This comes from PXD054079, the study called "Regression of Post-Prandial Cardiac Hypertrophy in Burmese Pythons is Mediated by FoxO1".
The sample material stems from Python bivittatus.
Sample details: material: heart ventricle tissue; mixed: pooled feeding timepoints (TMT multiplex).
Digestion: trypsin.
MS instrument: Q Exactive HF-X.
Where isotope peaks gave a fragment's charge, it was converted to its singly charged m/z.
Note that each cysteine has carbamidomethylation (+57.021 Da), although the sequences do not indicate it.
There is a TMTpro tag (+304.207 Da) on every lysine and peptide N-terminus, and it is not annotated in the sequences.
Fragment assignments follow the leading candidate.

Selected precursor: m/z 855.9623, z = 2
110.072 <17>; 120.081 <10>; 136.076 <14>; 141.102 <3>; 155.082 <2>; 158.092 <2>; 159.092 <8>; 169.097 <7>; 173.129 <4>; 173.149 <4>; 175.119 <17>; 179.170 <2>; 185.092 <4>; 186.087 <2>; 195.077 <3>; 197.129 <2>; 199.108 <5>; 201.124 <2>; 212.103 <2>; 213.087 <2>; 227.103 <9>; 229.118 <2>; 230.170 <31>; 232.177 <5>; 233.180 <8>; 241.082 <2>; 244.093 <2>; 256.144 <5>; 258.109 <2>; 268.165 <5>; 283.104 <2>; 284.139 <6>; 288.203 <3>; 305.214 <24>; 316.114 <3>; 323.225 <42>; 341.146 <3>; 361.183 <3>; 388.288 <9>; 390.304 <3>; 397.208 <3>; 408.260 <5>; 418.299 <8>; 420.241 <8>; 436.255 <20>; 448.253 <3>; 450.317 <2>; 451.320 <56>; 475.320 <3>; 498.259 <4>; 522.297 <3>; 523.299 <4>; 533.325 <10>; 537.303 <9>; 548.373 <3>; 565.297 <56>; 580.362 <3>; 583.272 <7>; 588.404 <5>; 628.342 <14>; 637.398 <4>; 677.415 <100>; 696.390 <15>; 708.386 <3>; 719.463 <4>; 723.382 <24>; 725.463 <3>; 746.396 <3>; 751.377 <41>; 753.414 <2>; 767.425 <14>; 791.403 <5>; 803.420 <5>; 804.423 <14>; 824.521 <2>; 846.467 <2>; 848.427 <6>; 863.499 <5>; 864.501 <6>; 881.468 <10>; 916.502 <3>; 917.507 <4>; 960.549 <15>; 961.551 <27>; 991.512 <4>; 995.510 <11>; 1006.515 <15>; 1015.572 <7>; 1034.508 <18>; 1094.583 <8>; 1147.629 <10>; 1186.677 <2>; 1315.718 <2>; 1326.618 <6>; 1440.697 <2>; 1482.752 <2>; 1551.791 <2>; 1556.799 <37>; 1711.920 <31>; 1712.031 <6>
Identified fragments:
ion	m/z
imm. W	159.092
intact tag	305.214
a1	408.260
b1	436.255
y1	451.320
a2	537.303
b2	565.297
y2	580.362
y3	677.415
a3	723.382
b3	751.377
y4-NH3	846.467
b4	848.427
y4	863.499
y5	960.549
a5	1006.515
b5	1034.508
Proposed sequence: MEWPWPEK
Probability correct: 99%
PTMs: only the fixed ones
Chemical formula: C69[13C]14H121N13[15N]4O19S
Monoisotopic mass: 1709.9096 Da
Precursor error: +0.2 ppm
Matched intensity: 41%
Termini: one end was not made by the enzyme